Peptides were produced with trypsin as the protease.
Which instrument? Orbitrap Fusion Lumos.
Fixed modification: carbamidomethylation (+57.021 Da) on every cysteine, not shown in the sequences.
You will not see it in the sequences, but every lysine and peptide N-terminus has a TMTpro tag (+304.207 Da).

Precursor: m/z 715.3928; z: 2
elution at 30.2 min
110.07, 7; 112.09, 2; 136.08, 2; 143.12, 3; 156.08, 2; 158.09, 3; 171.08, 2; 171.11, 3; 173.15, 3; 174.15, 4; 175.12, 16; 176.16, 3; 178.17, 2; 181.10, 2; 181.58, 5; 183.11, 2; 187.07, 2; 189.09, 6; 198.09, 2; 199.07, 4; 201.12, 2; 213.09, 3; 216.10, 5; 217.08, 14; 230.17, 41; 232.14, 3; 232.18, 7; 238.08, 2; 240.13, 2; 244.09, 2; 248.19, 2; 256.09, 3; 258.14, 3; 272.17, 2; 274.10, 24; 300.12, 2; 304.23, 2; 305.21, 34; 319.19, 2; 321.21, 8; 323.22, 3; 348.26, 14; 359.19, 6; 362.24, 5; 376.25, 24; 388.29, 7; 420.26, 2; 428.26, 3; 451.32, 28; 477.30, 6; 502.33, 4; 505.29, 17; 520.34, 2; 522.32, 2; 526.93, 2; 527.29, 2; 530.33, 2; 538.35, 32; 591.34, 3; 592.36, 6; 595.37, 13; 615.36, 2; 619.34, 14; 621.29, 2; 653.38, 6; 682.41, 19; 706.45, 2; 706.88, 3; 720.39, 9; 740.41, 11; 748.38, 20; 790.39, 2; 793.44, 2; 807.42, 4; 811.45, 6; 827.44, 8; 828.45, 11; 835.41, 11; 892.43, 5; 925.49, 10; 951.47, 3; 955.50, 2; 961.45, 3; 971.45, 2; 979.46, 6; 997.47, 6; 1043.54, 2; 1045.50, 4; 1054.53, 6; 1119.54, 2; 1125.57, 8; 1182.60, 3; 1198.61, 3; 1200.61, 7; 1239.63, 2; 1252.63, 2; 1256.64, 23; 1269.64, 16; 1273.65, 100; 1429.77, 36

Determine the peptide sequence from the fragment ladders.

Precursor at m/z 715.3928 and 2+, hence neutral mass 1428.771 Da.

y series, reading in from the C-terminus, initial value water plus a proton (19.018):
y1 451.32: +432.30 = K(+304.21)
y2 538.35: +87.03 = S
y3 595.37: +57.02 = G
y4 682.41: +87.04 = S
y5 811.45: +129.04 = E
y6 925.49: +114.04 = N
y7 1054.53: +129.04 = E
Between the last y ion and the whole peptide (MH+): 375.25 = A with the terminal +304.21

Start at 1.007 (a proton) and follow the b series from the N-terminus:
b1 376.25: +375.24 = A with the terminal +304.21
b2 505.29: +129.04 = E
b3 619.34: +114.05 = N
b4 748.38: +129.04 = E
b5 835.41: +87.03 = S
b6 892.43: +57.02 = G
b7 979.46: +87.03 = S
MH+ less water exceeds the last b ion by 432.31, corresponding to K(+304.21)

The matched sequence, AENESGSK, has a theoretical mass of 1428.771 Da.

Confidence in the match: 99%
Labelled peaks:
256.09: int(ESG-H2O)
274.10: int(ESG)
305.21: whole tag
348.26: a1
376.25: b1
451.32: y1
477.30: a2
505.29: b2
520.34: y2-H2O
538.35: y2
591.34: a3
595.37: y3
619.34: b3
682.41: y4
706.88: parent-NH3²⁺
720.39: a4
748.38: b4
793.44: y5-H2O
807.42: a5
811.45: y5
835.41: b5
892.43: b6
925.49: y6
951.47: a7
961.45: b7-H2O
979.46: b7
1054.53: y7